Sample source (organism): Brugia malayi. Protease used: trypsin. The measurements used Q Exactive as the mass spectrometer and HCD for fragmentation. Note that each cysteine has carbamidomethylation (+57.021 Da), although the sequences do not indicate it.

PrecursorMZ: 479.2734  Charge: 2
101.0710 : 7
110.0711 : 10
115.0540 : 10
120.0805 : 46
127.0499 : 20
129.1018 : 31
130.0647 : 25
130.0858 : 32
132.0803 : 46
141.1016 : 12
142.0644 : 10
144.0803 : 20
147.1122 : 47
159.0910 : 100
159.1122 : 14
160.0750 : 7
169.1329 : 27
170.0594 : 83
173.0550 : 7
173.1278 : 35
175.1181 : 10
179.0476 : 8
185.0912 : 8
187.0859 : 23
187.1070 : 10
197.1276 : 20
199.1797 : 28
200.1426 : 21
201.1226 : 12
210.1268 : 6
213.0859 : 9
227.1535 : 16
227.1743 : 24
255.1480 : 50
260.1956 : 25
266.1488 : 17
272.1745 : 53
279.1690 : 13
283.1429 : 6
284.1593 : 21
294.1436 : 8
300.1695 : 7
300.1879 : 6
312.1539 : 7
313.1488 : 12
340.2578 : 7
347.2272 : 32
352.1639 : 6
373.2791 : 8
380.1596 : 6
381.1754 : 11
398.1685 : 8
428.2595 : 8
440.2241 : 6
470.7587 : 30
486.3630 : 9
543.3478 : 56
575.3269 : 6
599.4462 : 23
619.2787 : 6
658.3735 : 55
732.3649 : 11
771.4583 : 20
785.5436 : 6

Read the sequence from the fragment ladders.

The neutral mass calculated from the precursor m/z 479.2734 and charge 2+ is 956.532 Da.

Start at 19.018 (water plus a proton) and follow the y series from the C-terminus:
y1 147.1122: +128.0944 = K
y2 260.1956: +113.0834 = L/I
y3 347.2272: +87.0316 = S
y5 543.3478: +196.1206 = a gap, perhaps P + V
y6 658.3735: +115.0257 = D
y7 771.4583: +113.0848 = L/I
Subtract the last y ion from the whole peptide (MH+): 186.08 = W

What the steps support is WLD<gap 196.1206>SLK; they leave the rest open. I and L are not distinguished.

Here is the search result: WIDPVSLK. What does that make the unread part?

196.1206 Da is PV, whose residues add up to 196.121.
The peptide's calculated mass is 956.533 Da.

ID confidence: near certain, 99%
Fragment ions:
mz,ion
129.1018,y1-H2O
130.0858,y1-NH3
147.1122,y1
159.0910,imm(W)
260.1956,y2
266.1488,int(PVS-H2O)
272.1745,y5^2
284.1593,int(PVS)
300.1695,b2
300.1879,int(VSL)
312.1539,int(DPV)
347.2272,y3
470.7587,precursor-NH3^2
543.3478,y5
658.3735,y6
771.4583,y7